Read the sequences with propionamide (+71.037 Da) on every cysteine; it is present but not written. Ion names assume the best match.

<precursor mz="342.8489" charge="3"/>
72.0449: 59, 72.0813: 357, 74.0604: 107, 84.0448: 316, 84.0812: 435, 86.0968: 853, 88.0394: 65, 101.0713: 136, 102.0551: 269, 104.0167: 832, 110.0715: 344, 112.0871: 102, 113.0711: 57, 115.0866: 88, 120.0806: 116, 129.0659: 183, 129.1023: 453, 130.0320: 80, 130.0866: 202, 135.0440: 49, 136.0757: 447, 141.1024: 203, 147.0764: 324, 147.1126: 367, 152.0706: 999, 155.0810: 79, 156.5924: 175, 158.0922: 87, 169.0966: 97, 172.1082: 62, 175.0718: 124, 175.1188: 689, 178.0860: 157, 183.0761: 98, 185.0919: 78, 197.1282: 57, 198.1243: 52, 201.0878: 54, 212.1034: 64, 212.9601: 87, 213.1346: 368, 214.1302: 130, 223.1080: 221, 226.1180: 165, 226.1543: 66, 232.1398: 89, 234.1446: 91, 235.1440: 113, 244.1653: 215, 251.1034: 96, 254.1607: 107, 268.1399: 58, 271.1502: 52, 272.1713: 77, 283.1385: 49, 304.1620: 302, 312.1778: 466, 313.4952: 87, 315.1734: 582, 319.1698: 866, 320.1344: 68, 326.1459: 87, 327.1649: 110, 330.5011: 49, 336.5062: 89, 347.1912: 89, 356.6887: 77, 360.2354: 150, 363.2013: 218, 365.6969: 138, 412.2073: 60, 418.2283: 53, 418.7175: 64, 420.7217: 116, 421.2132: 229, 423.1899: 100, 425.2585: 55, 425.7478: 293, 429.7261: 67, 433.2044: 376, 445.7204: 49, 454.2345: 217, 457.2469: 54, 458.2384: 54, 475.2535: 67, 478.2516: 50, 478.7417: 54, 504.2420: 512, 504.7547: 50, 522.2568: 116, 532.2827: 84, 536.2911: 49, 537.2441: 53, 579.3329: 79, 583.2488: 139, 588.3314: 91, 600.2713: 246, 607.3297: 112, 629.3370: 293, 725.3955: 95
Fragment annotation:
ion	m/z
imm T	74.06
imm Q-NH3	84.04
imm K-NH3	84.08
imm D	88.04
imm Q	101.07
imm R-NH3	112.09
a2	141.10
y1-NH3	158.09
b2	169.10
y3-NH3++	172.11
y1	175.12
y2-H2O	214.13
y2	232.14
y6++	315.17
y9+++	319.17
y7-H2O++	356.69
y3	360.24
y7++	365.70
y8-H2O++	420.72
y8-NH3++	421.21
y8++	429.73
y4-H2O	457.25
y4-NH3	458.24
y9++	478.25
y5	532.28
y6	629.34
First choice: APQTPGDKGR [near certain, 99%]
Chemical formula: C42H71N15O15; Precursor mass error: -0.5 ppm; Matched intensity: 28%; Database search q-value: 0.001; Observed mass: 1025.525 Da; Cleavage: one end was not made by the enzyme; Order taken from the database: G6-D7

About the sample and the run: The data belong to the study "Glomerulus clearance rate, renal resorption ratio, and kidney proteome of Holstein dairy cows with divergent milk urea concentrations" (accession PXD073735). The sample was prepared from Bos taurus. The digesting enzyme was trypsin. Instrument = Q Exactive HF.